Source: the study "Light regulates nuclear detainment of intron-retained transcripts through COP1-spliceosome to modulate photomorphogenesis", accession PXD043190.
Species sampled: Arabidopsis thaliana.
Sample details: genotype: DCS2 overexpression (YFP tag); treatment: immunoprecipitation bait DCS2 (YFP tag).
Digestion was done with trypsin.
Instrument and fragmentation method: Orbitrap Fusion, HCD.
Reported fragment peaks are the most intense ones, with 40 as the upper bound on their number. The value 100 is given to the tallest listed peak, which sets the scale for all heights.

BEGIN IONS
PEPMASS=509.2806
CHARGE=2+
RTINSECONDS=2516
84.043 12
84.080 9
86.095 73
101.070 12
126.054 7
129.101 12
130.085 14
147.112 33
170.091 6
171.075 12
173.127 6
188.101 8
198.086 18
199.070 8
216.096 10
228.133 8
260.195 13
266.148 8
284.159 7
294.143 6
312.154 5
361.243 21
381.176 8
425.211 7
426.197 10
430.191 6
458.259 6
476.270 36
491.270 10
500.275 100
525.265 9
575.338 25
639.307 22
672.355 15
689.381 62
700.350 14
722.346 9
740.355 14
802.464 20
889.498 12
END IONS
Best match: QSINVDTLK (99%)
Mods: none; Molecular formula: C43H76N12O16; Theoretical neutral mass: 1016.5502 Da; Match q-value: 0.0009; Specificity: one end was not made by the enzyme
Assignments: 147.112 (y1), 260.195 (y2), 361.243 (y3), 476.270 (y4), 575.338 (y5), 689.381 (y6), 802.464 (y7), 889.498 (y8), 216.096 (b2), 129.101 (y1-H2O), 130.085 (y1-NH3), 458.259 (y4-H2O), 672.355 (y6-NH3), 198.086 (b2-H2O), 199.070 (b2-NH3), 312.154 (b3-NH3), 425.211 (b4-H2O), 426.197 (b4-NH3), 525.265 (b5-NH3), 639.307 (b6-H2O), 740.355 (b7-H2O), 101.070 (a1), 188.101 (a2), 500.275 (parent-H2O(2+)), 228.133 (int. IN), 430.191 (int. NVDT), 84.043 (immonium Q-NH3), 84.080 (immonium K-NH3), 86.095 (immonium L/I)